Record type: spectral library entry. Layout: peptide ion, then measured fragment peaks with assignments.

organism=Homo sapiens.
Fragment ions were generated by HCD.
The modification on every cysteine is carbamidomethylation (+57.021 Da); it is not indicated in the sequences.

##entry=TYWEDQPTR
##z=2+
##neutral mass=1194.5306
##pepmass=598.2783
m/z (Th),intensity,annotation
120.0821,60,
129.1035,96,
132.0820,25,
136.0769,156,imm. Y
147.1141,20,
159.0930,308,imm. W
170.0620,57,
175.1205,130,y1
183.1151,17,
192.1041,52,
193.0989,24,
201.1257,21,
225.1035,21,
231.1167,21,
232.1434,67,
237.1253,952,a2
249.1260,76,
265.1205,147,b2
272.1744,18,
276.1688,20,y2
283.1443,39,
288.1382,23,int(WE-CO)
299.1075,48,
316.1334,59,int(WE)
350.6937,17,
352.2020,21,
356.1976,23,y3-NH3
359.2059,79,
369.2268,119,
373.2214,204,y3
431.1604,40,int(WED)
440.1273,79,
448.7052,17,
451.2043,43,b3
457.7085,150,y7-NH3^2+
459.2277,76,
459.7355,85,
466.2249,43,y7^2+
468.1246,70,
482.3131,182,
483.2682,33,y4-H2O
483.3271,38,
484.2594,78,y4-NH3
488.2542,60,
501.2825,325,y4
526.1164,22,
557.3101,25,
588.2820,112,
588.7828,119,
589.7770,21,
616.3114,273,y5
648.5951,20,
680.9512,22,
700.3734,135,
719.2911,22,
719.6251,17,
727.3502,46,y6-H2O
745.3538,404,y6
770.3912,41,
771.4040,24,
789.3649,19,
914.4127,23,y7-NH3
917.4580,76,
931.4337,1000,y7
Certainty: very high, 99%

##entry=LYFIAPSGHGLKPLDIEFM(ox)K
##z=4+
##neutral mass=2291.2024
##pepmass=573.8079
m/z (Th),intensity,annotation
120.0807,482,imm. F
129.1022,372,y1-H2O
136.0758,1000,imm. Y
141.1025,73,
147.1128,126,y1
157.1335,118,
175.1190,128,
183.1494,134,
185.1290,78,
185.1655,75,
211.1438,178,
230.1505,90,y2-CH4SO
233.1648,749,
249.1598,782,a2
260.1976,73,
261.1596,363,
262.1398,59,
272.1078,69,
273.6438,63,
277.1549,243,b2
283.1442,324,
294.1483,183,y2
311.1392,204,
312.1926,71,
314.1717,83,
326.1724,98,int(PLD)
332.1983,74,int(FIA)
339.1912,68,
363.1874,280,
377.2197,97,y3-CH4SO
379.1727,81,int(PSGH)
424.2253,75,b3
427.2188,134,
441.2154,134,y3
450.2120,59,
476.2733,71,
504.7585,65,y8^2+
540.9639,65,
546.2811,98,
549.2786,172,int(PSGHGL)
555.3163,102,
562.2957,126,y15^3+
585.9777,74,y16^3+
620.3179,73,
659.3636,67,
671.8491,91,
674.3486,77,
677.3755,99,
679.3917,203,
683.3462,80,y5
722.3888,65,y12^2+
734.3760,94,y6-CH4SO
748.4102,132,
762.4199,65,
787.4329,77,
810.9407,192,y15-CH4SO^2+
837.9545,78,
842.9399,160,y15^2+
846.4613,169,y16-CH4SO^2+
875.5132,124,
878.4583,214,y16^2+
934.5063,86,
944.5093,200,y8-CH4SO
1008.5150,102,y8
Certainty: very high, 99%

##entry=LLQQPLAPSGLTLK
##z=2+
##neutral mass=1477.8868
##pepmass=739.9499
m/z (Th),intensity,annotation
101.0710,560,imm. Q
110.0711,75,
120.0806,207,
128.0819,82,
129.0659,100,
129.1021,252,y1-H2O
130.0859,60,y1-NH3
136.0753,58,
146.0921,226,
147.1124,123,y1
175.1190,87,
183.1487,120,int(PL-CO)
185.0907,53,int(PS)
199.1800,436,a2
211.1438,88,int(PL)
212.1032,45,
219.1492,76,
227.1750,264,b2
239.1133,227,
240.0969,213,
242.1136,46,int(PSG)
242.1496,187,int(LQ)
247.1431,55,
257.1227,340,int(QQ)
282.1805,75,int(PLA)
294.1808,43,
312.1541,52,
325.1499,69,
327.2023,51,
335.1334,47,
337.1503,47,
353.1445,92,
355.1960,46,int(PSGL)
355.2335,240,b3
361.2447,93,y3
370.2075,73,int(LQQ)
372.2584,119,
398.1990,44,
438.2320,49,
456.2433,49,int(PSGLT)
483.2905,70,b4
498.8062,61,y10^2+
531.3477,60,y5
551.3179,49,
553.8043,209,
609.3500,50,
617.8572,104,y12-H2O^2+
636.3687,61,
715.4339,644,y7
786.4719,221,y8
799.4023,51,
899.5566,109,y9
900.5477,55,
921.4465,55,
922.4557,64,
953.5206,135,
954.5273,140,
978.5420,28,
996.6064,1000,y10
1009.5309,62,
1010.5358,66,
1106.6221,125,
1107.6300,236,y11-NH3
1347.6508,48,
Certainty: very high, 99%